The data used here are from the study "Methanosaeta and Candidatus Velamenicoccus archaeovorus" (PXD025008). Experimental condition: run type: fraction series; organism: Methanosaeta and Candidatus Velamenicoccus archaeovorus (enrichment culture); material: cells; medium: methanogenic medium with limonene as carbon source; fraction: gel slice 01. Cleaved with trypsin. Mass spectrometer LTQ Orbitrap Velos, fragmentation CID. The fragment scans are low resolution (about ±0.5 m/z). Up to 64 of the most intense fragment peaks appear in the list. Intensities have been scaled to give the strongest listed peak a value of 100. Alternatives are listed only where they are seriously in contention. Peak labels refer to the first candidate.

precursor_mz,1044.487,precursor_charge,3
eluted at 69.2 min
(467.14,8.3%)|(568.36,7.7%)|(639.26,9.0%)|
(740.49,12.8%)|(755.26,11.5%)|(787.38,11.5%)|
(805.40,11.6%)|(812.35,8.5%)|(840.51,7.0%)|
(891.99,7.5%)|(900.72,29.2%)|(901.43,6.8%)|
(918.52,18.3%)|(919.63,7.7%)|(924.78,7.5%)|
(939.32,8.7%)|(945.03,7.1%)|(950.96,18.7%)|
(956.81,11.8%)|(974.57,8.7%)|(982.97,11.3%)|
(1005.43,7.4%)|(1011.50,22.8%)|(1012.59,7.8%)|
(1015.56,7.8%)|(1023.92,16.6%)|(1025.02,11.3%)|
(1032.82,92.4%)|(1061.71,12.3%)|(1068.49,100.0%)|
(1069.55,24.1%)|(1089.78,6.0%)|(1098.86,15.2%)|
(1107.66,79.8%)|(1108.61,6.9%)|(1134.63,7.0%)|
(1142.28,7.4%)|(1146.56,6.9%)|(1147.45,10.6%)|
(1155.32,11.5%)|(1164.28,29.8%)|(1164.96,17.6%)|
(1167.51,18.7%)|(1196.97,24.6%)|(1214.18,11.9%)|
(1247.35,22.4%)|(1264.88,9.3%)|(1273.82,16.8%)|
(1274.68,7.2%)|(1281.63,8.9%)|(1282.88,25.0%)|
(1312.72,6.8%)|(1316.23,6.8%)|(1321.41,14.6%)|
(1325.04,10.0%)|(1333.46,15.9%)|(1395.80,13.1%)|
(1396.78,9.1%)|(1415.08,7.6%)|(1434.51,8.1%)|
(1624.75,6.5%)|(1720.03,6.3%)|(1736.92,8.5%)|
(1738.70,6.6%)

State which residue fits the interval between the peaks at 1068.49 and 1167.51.
Taking the difference yields 99.02, in agreement with valine (V), residue mass 99.07.

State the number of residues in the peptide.
Number of residues: 28.

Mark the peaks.
y3	467.14
y4	568.36
y5	639.26
y6	740.49
y9	1011.50
y10	1068.49
y11	1167.51
y13	1395.80
y14^2+	755.26
y20^2+	1107.66
y21^2+	1164.28
y24^2+	1321.41
y26^2+	1434.51
b7	805.40
b8	918.52
b9	1005.43
b10	1134.63
b14^2+	812.35
b15	1736.92
b17^2+	982.97
b18^2+	1032.82
b20^2+	1089.78
b21^2+	1147.45
b22^2+	1196.97
b23^2+	1247.35
b24^2+	1282.88
b25^2+	1333.46
b7-H2O	787.38
b8-NH3	901.43
b24-H2O^2+	1273.82
y12 or b11	1281.63
b8 isotope	919.63
y9 isotope	1012.59
y10 isotope	1069.55
y13 isotope	1396.78

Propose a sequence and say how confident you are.
TYPESQVLSEM[+15.9949]DNLLNNVGGDVTATYER - 99%

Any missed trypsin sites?
No site was missed.

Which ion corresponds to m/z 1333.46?
m/z 1333.46 represents b25^2+, namely the first 25 residues (TYPESQVLSEMDNLLNNVGGDVTAT), charge 2+.

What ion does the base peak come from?
Identity of m/z 1068.49: y10 - the last 10 residues (GGDVTATYER), charge 1+.